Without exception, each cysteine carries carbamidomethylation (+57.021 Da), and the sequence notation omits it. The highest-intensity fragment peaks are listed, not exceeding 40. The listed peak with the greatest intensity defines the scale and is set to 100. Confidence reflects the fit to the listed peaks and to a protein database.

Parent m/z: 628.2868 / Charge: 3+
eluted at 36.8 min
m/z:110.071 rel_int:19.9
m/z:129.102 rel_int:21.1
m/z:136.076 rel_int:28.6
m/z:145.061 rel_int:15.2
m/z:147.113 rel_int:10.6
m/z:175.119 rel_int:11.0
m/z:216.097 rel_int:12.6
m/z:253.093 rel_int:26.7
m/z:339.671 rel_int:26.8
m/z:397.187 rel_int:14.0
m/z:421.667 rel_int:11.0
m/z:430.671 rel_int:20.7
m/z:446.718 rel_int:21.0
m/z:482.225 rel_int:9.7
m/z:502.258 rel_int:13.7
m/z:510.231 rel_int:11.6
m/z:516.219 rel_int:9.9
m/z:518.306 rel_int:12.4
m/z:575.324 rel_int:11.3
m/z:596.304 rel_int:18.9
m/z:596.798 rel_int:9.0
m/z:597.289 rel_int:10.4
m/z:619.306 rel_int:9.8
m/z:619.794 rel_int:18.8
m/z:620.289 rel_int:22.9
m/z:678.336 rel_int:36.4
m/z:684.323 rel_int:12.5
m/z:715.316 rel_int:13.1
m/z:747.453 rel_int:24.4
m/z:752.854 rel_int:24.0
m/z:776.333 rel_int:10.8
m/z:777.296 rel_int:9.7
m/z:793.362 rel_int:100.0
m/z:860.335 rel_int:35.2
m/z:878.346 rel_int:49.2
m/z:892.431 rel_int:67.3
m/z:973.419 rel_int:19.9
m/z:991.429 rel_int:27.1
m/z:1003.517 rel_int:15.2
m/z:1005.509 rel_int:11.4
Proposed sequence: SGAYHCTTIVDCNTRK [99%]
Modifications: only the fixed ones | Chemical formula: C76H123N25O27S2 | Bond coverage: 11 of 15 | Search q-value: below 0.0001 | Observed mass: 1881.839 Da | Order taken from the database: S1-G2, C6-T7, N13-R15
Peak annotations:
ion	m/z
y1 +K	147.11
y4 +NTR	518.31
y5 +C	678.34
y5(2+)	339.67
y6 +D	793.36
y6(2+)	397.19
y7 +V	892.43
y7(2+)	446.72
y8 +I	1005.51
y11(2+) +CTT	684.32
y12(2+) +H	752.85
b2 +SG	145.06
b3 +A	216.10
b5 +YH	516.22
b7 +CT	777.30
b8 +T	878.35
b9 +I	991.43
y1-18	129.10
y6-17	776.33
b8-18	860.34
b8-18(2+)	430.67
b9-18	973.42
immonium H	110.07
immonium Y	136.08

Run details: Digestion: trypsin. Instrument and fragmentation method: Orbitrap Exploris 480, HCD.